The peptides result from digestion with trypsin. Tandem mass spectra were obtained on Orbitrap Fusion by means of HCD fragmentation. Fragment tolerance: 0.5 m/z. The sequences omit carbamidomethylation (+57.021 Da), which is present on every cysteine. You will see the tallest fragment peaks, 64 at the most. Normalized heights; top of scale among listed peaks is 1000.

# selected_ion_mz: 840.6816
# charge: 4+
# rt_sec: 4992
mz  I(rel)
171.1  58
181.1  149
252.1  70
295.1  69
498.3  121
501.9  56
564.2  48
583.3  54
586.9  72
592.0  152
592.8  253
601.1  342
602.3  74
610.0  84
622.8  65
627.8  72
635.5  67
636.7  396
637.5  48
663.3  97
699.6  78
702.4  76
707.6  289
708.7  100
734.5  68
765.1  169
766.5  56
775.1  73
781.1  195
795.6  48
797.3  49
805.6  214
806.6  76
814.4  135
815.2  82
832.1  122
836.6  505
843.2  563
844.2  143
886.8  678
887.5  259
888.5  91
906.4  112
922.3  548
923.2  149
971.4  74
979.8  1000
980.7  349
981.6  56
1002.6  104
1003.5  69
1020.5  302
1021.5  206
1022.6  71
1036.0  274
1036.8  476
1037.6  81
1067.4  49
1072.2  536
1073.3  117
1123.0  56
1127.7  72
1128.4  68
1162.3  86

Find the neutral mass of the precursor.
3358.697 Da, found by subtracting 1.00728 from the m/z and multiplying the difference by 4.

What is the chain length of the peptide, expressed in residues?
32 amino acid residues.

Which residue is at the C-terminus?
The residue is arginine (R).

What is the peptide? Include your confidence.
1) (-17.03)-QIAMHVAATNPTALDASGVDQAVVERESNILR | 0.99

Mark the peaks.
y7 at 887.5, y12 2+ at 707.6, y13 2+ at 765.1, y14 2+ at 814.4, y15 2+ at 843.2, y16 2+ at 886.8, y17 2+ at 922.3, y18 2+ at 979.8, y19 2+ at 1036.0, y22 3+ at 781.1, b5 at 564.2, b6 at 663.3, b7 at 734.5, b9 at 906.4, b10 at 1020.5, b12 2+ at 610.0, b23 2+ at 1123.0, y4-NH3 at 498.3, b10-H2O at 1002.6, b8 or y14-H2O 2+ at 805.6, y7 iso1 at 888.5, b10 iso1 at 1021.5

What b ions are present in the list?
b5, b6, b7, b9, b10, b12 and b23.

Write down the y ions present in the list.
y7, y12, y13, y14, y15, y16, y17, y18, y19 and y22.

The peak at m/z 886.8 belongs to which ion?
Identity of m/z 886.8: y16 2+ - the last 16 residues (SGVDQAVVERESNILR), charge 2+.

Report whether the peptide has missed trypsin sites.
1, C-terminal to R26.